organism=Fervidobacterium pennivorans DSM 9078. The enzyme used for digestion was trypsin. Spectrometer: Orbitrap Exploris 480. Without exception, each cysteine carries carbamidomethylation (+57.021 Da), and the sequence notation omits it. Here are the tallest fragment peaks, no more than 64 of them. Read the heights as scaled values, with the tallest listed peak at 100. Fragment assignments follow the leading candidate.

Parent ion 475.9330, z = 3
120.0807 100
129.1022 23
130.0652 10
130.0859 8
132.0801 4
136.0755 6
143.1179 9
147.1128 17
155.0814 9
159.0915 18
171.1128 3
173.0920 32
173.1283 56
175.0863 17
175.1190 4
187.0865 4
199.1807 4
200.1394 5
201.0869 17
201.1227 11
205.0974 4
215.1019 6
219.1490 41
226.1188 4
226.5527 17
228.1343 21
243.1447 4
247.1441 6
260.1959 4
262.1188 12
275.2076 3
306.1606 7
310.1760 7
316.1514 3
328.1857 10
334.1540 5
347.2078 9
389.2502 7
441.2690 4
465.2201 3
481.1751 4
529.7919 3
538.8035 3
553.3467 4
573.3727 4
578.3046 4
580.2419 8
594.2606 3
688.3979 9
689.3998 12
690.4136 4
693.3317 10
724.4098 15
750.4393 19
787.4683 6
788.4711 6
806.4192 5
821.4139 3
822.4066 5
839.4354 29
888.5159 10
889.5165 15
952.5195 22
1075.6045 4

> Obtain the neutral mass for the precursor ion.
Computed: 1424.777 Da. Method: (m/z − 1.00728) × 3.

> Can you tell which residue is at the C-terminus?
Lysine (K)

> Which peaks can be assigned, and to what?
[(120.0807, "F immonium"), (219.1490, "a2"), (839.4354, "y8"), (129.1022, "y1-H2O"), (952.5195, "y9"), (228.1343, "GGI internal"), (147.1128, "y1"), (724.4098, "y7"), (262.1188, "FGG internal"), (130.0859, "y1-NH3"), (247.1441, "b2"), (822.4066, "y8-NH3"), (260.1959, "y2"), (553.3467, "y5")]

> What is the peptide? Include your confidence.
VFGGILDGNGHVIK, probability 99%

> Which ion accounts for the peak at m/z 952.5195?
That peak, m/z 952.5195, is y9: the last 9 residues (LDGNGHVIK), charge 1+.

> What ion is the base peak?
It is F immonium at m/z 120.0807: the immonium ion of phenylalanine.